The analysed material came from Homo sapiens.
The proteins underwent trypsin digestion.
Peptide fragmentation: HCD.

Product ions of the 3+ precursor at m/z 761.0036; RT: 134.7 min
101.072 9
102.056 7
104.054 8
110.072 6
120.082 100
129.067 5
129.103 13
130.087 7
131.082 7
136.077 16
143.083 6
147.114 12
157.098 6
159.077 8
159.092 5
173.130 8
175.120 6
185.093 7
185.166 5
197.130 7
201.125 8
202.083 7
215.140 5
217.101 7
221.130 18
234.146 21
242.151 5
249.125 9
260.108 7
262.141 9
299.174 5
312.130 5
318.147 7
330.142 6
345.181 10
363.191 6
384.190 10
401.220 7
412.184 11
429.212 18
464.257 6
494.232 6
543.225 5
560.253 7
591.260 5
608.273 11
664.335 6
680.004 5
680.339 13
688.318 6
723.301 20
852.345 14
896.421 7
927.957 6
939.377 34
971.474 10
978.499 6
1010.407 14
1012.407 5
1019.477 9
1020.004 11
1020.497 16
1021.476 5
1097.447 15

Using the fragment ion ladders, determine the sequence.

The precursor appears at m/z 761.0036 with charge 3+; its neutral mass is 2279.989 Da.

y-ion ladder, read starting at the C-terminus, from H2O plus a proton (19.018):
y1 147.114: +128.096 = K
y2 234.146: +87.032 = S
y3 363.191: +129.045 = E
y4 494.232: +131.041 = M
y5 608.273: +114.041 = N
y6 723.301: +115.028 = D
y7 852.345: +129.044 = E
y8 939.377: +87.032 = S
y9 1010.407: +71.030 = A
y10 1097.447: +87.040 = S
Last y ion to MH+: 1183.55 = a gap that this step does not resolve

b-ion series, N-terminus onward, starting at 1.007 (a proton):
b? 129.067: +128.060 = a gap (could be Q, or A + G, in either order)
b? 330.142: +201.075 = a gap (could be N + S, in either order)
b? 429.212: +99.070 = V
b? 560.253: +131.041 = M
b? 688.318: +128.065 = Q

Across the two ladders, b 688.318 to the complement of y 1097.447: 496.24 = a gap that this step does not resolve

Sequence with mass gaps: <128.060><201.075>VMQ<496.24>SASEDNMESK.

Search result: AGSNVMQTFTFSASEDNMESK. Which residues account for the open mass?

The gap of 128.060 is AG, calculated 128.059.
The gap of 201.075 is SN, calculated 201.075.
The gap of 496.24 is TFTF, calculated 496.232.
Calculated mass 2279.967 Da; observed 2279.989 Da.

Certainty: near certain
Matched peaks: [(147.11, "y1 +K"), (234.15, "y2 +S"), (363.19, "y3 +E"), (494.23, "y4 +M"), (608.27, "y5 +N"), (723.30, "y6 +D"), (852.35, "y7 +E"), (939.38, "y8 +S"), (1010.41, "y9 +A"), (1097.45, "y10 +S"), (129.07, "b2 +AG"), (330.14, "b4 +SN"), (429.21, "b5 +V"), (560.25, "b6 +M"), (688.32, "b7 +Q"), (129.10, "y1-H2O"), (130.09, "y1-NH3"), (345.18, "y3-H2O"), (312.13, "b4-H2O"), (412.18, "b5-NH3"), (543.23, "b6-NH3"), (1019.48, "b10-H2O"), (101.07, "a2"), (401.22, "a5"), (131.08, "internal SA-CO"), (159.08, "internal SA"), (202.08, "internal SN"), (221.13, "internal TF-CO"), (249.13, "internal TF"), (260.11, "internal MQ"), (102.06, "immonium E"), (104.05, "immonium M"), (120.08, "immonium F")]